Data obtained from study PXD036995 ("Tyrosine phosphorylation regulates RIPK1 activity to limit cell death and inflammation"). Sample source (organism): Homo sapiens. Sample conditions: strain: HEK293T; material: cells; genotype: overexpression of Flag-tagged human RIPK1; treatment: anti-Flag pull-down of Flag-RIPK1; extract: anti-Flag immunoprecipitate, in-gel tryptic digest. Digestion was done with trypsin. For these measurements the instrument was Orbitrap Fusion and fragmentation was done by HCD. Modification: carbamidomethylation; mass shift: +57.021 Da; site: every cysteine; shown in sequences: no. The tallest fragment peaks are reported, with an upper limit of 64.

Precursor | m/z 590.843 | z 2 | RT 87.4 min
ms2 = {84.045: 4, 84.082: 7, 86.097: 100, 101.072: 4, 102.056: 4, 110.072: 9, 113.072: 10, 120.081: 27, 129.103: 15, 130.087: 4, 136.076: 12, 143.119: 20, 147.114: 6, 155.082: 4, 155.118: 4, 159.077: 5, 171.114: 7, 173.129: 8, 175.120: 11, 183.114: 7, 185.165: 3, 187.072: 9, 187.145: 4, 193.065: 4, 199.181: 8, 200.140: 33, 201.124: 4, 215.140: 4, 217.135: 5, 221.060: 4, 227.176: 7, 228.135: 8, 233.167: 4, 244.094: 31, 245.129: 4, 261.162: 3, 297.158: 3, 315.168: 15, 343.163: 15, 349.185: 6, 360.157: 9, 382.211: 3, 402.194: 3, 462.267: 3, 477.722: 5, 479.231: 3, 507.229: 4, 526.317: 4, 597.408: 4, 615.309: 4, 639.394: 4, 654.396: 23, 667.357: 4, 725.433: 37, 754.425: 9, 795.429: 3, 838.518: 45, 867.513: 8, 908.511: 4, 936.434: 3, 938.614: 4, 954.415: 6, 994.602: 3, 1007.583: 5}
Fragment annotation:
y1 147.114
y7 725.433
b2 244.094
y1-18 129.103
y1-17 130.087
a1 101.072
Imm-Q-17 84.045
Imm-K-17 84.082
Imm-L/I 86.097
Imm-H 110.072
Putative IDs:
1. QDIVLSGAHIK | 0.55
2. QDVILSGAHIK | 0.30
3. other | 0.15
These differ by one swap of neighbours.
Measured neutral mass: 1179.671 Da